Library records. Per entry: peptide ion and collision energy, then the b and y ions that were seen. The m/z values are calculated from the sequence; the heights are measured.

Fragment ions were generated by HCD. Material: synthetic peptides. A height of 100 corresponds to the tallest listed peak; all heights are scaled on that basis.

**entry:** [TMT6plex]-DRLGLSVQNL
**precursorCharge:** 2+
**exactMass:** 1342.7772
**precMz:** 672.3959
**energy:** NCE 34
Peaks
132.102   9 y(1)
246.145   18 y(2)
345.197   19 b(1)
374.203   6 y(3)
392.748   6 b(5)^2
436.264   32 b(6)^2
485.798   24 b(7)^2
501.298   7 b(2)
549.827   100 b(8)^2
606.849   72 b(9)^2
614.382   2 b(3)
671.404   3 b(4)
673.388   5 y(6)
784.488   5 b(5)
871.520   11 b(6)
970.588   13 b(7)
999.595   8 y(9)
1098.647   10 b(8)
1212.690   2 b(9)

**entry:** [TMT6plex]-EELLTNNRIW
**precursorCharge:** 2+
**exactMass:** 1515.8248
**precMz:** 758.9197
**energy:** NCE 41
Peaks
205.097   12 y(1)
318.181   5 y(2)
359.213   39 b(1)
474.282   7 y(3)
488.255   90 b(2)
588.325   8 y(4)
600.333   29 b(8)^2
601.339   100 b(3)
656.875   4 b(9)^2
702.368   8 y(5)
714.424   62 b(4)
803.416   12 y(6)
815.471   24 b(5)
916.500   11 y(7)
929.514   12 b(6)
1029.584   17 y(8)
1043.557   16 b(7)
1158.627   17 y(9)

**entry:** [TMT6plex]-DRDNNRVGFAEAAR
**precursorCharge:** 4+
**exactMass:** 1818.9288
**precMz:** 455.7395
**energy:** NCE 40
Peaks
159.100   1 y(3)^2
175.119   100 y(1)
246.156   25 y(2)
251.153   12 b(2)^2
308.666   20 b(3)^2
317.193   90 y(3)
334.176   13 b(6)^3
345.197   26 b(1)
365.688   9 b(4)^2
386.206   6 b(8)^3
422.709   16 b(5)^2
435.228   11 b(9)^3
446.236   79 y(4)
458.907   16 b(10)^3
488.770   6 y(9)^2
492.587   53 y(13)^3
500.760   4 b(6)^2
501.922   53 b(11)^3
517.273   74 y(5)
525.601   18 b(12)^3
545.791   6 y(10)^2
549.280   16 b(13)^3
578.805   4 b(8)^2
602.813   16 y(11)^2
616.325   4 b(3)
652.339   10 b(9)^2
660.326   10 y(12)^2
664.341   13 y(6)
687.857   7 b(10)^2
721.363   30 y(7)
730.368   9 b(4)
738.377   15 y(13)^2
752.379   18 b(11)^2
787.897   3 b(12)^2
820.431   11 y(8)

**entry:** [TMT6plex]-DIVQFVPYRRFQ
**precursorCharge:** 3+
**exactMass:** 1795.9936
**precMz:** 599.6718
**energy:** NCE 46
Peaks
147.076   11 y(1)
345.197   51 b(1)
433.735   3 y(6)^2
450.246   9 y(3)
458.281   95 b(2)
556.804   2 y(8)^2
557.350   100 b(3)
606.347   3 y(4)
685.408   82 b(4)
726.909   4 y(11)^2
769.410   9 y(5)
866.463   13 y(6)
965.532   3 y(7)
1112.600   3 y(8)
1240.659   3 y(9)

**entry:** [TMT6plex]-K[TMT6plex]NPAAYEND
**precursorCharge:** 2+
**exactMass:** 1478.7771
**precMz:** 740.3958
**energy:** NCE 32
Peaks
134.045   2 y(1)
248.088   15 y(2)
377.130   3 y(3)
435.284   55 b(4)^2
470.803   94 b(5)^2
540.194   4 y(4)
552.334   60 b(6)^2
587.428   14 b(1)
611.231   1 y(5)
616.856   100 b(7)^2
673.877   48 b(8)^2
701.471   21 b(2)
779.321   8 y(7)
798.524   1 b(3)
869.561   10 b(4)
893.364   1 y(8)
940.598   16 b(5)
1103.661   8 b(6)
1232.704   6 b(7)

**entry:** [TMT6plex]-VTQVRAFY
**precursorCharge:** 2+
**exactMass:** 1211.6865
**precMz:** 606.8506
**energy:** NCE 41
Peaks
182.081   16 y(1)
329.150   7 y(2)
329.239   29 b(1)
407.261   34 b(5)^2
430.286   29 b(2)
556.288   9 y(4)
558.345   100 b(3)
655.356   6 y(5)
657.413   35 b(4)
783.415   8 y(6)
884.462   31 y(7)

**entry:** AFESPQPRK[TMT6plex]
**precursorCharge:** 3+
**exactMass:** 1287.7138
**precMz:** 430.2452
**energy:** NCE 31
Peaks
219.113   9 b(2)
315.218   3 y(3)^2
376.276   9 y(1)
427.774   21 y(5)^2
471.290   53 y(6)^2
535.811   100 y(7)^2
609.346   10 y(8)^2

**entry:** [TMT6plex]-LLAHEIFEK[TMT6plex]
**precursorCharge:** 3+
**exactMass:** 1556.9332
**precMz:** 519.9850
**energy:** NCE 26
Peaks
326.697   3 y(3)^2
332.721   32 b(4)^2
376.276   15 y(1)
383.239   14 y(4)^2
397.242   100 b(5)^2
447.760   1 y(5)^2
453.784   41 b(6)^2
456.338   3 b(2)
505.318   29 y(2)
516.290   2 y(6)^2
527.318   4 b(7)^2
591.840   6 b(8)^2
652.387   60 y(3)
664.434   9 b(4)
765.471   24 y(4)
793.477   6 b(5)
894.513   8 y(5)

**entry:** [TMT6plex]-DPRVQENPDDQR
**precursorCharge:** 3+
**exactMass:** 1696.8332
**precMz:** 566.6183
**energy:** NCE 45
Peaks
175.119   23 y(1)
299.679   3 b(3)^2
303.178   87 y(2)
315.646   1 y(5)^2
345.197   100 b(1)
413.243   1 b(5)^2
418.204   11 y(3)
442.250   1 b(2)
477.764   3 b(6)^2
533.231   2 y(4)
534.785   7 b(7)^2
630.284   9 y(5)
640.825   3 b(9)^2
677.329   10 y(11)^2
698.339   2 b(10)^2
744.327   4 y(6)
873.370   3 y(7)
1001.428   2 y(8)
1100.497   4 y(9)

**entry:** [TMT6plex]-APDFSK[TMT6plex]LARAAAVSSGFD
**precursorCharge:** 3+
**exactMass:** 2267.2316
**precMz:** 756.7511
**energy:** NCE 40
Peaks
134.045   11 y(1)
281.113   43 y(2)
301.207   100 b(1)
338.135   5 y(3)
512.199   4 y(5)
513.287   71 b(3)
552.826   19 b(6)^2
609.368   21 b(7)^2
644.887   11 b(8)^2
660.355   4 b(4)
722.937   5 b(9)^2
747.387   5 b(5)
758.456   5 b(10)^2
793.975   13 b(11)^2
804.949   4 y(14)^2
829.493   31 b(12)^2
878.483   22 y(15)^2
922.543   11 b(14)^2
966.059   10 b(15)^2
984.523   17 y(17)^2
1051.517   5 y(11)
1164.601   3 y(12)

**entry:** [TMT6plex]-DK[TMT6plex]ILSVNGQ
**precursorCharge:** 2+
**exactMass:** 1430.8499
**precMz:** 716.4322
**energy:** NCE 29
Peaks
147.076   15 y(1)
204.098   11 y(2)
318.141   10 y(3)
345.197   29 b(1)
417.209   1 y(4)
464.815   44 b(4)^2
504.241   4 y(5)
508.331   74 b(5)^2
557.865   53 b(6)^2
614.887   100 b(7)^2
617.325   3 y(6)
643.398   61 b(8)^2
702.455   7 b(2)
815.539   10 b(3)
928.623   15 b(4)
1015.655   14 b(5)
1114.724   7 b(6)
1228.767   4 b(7)
1285.788   4 b(8)

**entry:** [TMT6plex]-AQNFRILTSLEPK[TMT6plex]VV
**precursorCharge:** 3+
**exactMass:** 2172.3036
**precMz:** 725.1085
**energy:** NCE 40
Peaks
118.086   1 y(1)
217.155   2 y(2)
301.207   22 b(1)
336.236   3 y(4)^2
423.743   35 b(5)^2
429.266   18 b(2)
480.285   6 b(6)^2
536.827   3 b(7)^2
543.309   27 b(3)
574.413   9 y(3)
587.351   5 b(8)^2
630.867   19 b(9)^2
671.465   100 y(4)
687.409   16 b(10)^2
690.377   12 b(4)
742.474   2 y(11)^2
751.930   42 b(11)^2
800.508   14 y(5)
816.008   2 y(12)^2
846.478   3 b(5)
873.030   2 y(13)^2
913.592   5 y(6)
937.059   8 y(14)^2
959.562   4 b(6)
1000.624   10 y(7)
1072.646   2 b(7)
1101.672   8 y(8)
1214.756   4 y(9)
1260.726   3 b(9)
1327.840   2 y(10)
1373.810   3 b(10)
1502.853   16 b(11)